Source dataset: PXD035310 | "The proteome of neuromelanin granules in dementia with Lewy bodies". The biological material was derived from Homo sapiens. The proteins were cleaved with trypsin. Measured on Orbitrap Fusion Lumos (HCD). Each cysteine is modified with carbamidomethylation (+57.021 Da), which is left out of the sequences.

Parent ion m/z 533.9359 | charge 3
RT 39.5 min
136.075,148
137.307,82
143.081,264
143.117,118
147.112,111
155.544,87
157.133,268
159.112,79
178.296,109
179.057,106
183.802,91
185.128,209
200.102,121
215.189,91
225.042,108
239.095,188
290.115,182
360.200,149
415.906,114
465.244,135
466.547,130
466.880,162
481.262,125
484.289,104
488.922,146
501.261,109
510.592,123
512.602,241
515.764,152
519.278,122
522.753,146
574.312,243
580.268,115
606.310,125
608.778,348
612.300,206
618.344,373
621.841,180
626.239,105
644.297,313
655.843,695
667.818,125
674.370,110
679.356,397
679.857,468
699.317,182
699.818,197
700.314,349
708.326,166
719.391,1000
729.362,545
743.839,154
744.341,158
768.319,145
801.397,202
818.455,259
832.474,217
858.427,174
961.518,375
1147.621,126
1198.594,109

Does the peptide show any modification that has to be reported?
Yes. On the peptide: oxidation on M3.

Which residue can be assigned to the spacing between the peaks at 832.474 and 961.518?
A residue mass of 129.043, that of glutamate (E), matches the observed gap of 129.044.

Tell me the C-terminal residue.
Lysine [K].

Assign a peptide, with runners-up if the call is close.
AAM(ox)YSVEITVEKDK - very strong

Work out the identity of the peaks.
719.39: y6+
655.84: y11++
729.36: y12++
961.52: y8+
618.34: y5+
143.08: b2+
574.31: y10++
512.60: precursor-CH4SO+++
832.47: y7+
290.12: b3+
360.20: y6++
136.08: imm(Y)
768.32: b7+
1147.62: y10+
481.26: y8++
519.28: y4+
147.11: y1+
501.26: y4-H2O+

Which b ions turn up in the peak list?
b2, b3 and b7.

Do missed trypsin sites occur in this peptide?
n = 1; after K12.

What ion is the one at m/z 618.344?
Ion: y5+. m/z: 618.344. Corresponds to the last 5 residues (VEKDK), charge 1+.